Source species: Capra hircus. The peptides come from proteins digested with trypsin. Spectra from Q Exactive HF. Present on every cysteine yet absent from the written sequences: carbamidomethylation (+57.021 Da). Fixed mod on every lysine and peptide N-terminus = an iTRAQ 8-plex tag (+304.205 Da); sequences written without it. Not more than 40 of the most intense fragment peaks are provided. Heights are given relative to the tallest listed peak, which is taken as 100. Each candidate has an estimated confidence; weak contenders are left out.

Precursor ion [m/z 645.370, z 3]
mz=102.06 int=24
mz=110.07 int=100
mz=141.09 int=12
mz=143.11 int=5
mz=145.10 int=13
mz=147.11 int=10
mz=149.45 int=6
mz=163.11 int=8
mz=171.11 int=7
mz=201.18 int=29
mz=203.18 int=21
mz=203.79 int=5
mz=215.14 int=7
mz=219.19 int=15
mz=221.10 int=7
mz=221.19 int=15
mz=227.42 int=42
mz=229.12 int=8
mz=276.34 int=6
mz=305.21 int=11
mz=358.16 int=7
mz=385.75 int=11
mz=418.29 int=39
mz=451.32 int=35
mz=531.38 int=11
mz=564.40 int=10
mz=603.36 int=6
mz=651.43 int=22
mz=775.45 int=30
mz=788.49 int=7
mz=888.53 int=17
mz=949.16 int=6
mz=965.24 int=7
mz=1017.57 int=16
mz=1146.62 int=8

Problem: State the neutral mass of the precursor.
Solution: 1933.088 Da [(m/z − 1.00728) × 3].

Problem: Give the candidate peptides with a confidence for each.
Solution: ILDEIEEHSIK (very strong)

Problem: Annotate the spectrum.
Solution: 102.06 -> immonium E | 110.07 -> immonium H | 229.12 -> int LD | 358.16 -> int LDE | 385.75 -> y4-H2O(2+) | 418.29 -> b1 | 451.32 -> y1 | 531.38 -> b2 | 564.40 -> y2 | 651.43 -> y3 | 775.45 -> b4 | 788.49 -> y4 | 888.53 -> b5 | 1017.57 -> b6 | 1146.62 -> b7

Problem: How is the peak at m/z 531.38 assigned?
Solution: The identity of the m/z 531.38 peak is b2: the first 2 residues (IL), charge 1+.

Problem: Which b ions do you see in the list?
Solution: b1, b2, b4, b5, b6 and b7.

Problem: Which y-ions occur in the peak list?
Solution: y1, y2, y3 and y4.